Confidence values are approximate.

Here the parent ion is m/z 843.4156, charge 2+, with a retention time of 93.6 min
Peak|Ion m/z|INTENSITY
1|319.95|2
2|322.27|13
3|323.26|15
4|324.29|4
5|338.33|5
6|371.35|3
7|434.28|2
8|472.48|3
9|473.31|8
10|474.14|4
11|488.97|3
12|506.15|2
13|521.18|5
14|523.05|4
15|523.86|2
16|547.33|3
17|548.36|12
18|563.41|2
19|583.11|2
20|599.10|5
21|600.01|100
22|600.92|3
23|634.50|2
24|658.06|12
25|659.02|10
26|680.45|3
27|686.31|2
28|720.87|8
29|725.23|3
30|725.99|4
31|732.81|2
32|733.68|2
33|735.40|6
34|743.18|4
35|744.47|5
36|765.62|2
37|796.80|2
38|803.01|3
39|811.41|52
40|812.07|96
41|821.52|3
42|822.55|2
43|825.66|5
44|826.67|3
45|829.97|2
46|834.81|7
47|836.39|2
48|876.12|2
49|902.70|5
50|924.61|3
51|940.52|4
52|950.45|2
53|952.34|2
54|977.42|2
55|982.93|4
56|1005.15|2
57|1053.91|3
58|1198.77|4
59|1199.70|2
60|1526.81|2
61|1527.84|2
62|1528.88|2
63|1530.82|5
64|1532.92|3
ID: [TMTpro]-EEATMANEALM[Oxidation]R, 50%; else [TMTpro]-EEATM[Oxidation]ANEALMR, 40%
Protein's organism: Homo sapiens
What each peak is, taking the likeliest candidate: 322.27 is y2, 735.40 is b4, 506.15 is y4, 434.28 is b1

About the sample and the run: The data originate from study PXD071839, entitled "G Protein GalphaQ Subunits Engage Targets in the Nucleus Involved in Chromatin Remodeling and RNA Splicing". The sample comes from Homo sapiens. The sample: strain: HEK293A; material: cells; extract: streptavidin pulldown of biotinylated proteins; multiplexed conditions: Galphaq(Q209L)-TurboID, Galphaq(wild type)-TurboID, TurboID-CaaX control. The peptides result from digestion with trypsin. MS2 spectra: CID, acquired on Orbitrap Fusion. Fragment masses are of low resolution, good to about 0.5 m/z.